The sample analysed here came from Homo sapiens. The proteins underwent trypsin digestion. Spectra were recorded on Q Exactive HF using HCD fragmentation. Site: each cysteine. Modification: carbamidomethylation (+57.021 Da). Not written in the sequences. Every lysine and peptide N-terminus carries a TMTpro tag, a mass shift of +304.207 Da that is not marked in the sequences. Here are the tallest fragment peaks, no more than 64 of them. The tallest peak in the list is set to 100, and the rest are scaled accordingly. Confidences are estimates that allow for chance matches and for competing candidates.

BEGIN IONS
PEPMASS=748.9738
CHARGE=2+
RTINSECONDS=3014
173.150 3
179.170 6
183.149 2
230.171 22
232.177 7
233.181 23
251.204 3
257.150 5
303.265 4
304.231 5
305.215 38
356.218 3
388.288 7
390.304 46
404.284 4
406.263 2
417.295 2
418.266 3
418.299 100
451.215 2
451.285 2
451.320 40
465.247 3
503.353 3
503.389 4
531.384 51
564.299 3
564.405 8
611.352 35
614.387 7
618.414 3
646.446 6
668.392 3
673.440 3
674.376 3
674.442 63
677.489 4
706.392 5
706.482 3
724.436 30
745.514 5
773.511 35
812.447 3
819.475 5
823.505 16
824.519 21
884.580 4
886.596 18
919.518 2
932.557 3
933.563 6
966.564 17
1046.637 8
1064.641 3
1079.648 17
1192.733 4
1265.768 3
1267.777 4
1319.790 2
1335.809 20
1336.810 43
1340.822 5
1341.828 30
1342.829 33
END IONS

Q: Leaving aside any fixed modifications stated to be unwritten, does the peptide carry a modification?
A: The answer is yes: methylation on E3.

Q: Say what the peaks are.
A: y1 (451.320) | y2 (611.352) | y3 (724.436) | y4 (823.505) | y5 (966.564) | y6 (1079.648) | b1 (418.299) | b2 (531.384) | b3 (674.442) | b4 (773.511) | b5 (886.596) | a1 (390.304) | a2 (503.389) | a3 (646.446) | a4 (745.514) | internal IE(+14.02) (257.150) | internal IE(+14.02)V (356.218) | cleaved tag (305.215)

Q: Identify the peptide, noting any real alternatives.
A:
#1 IIE(+14.02)VLCK (confidence 90%)

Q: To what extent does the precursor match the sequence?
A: The calculated m/z comes out at 748.9719, for an error of +2.5 ppm.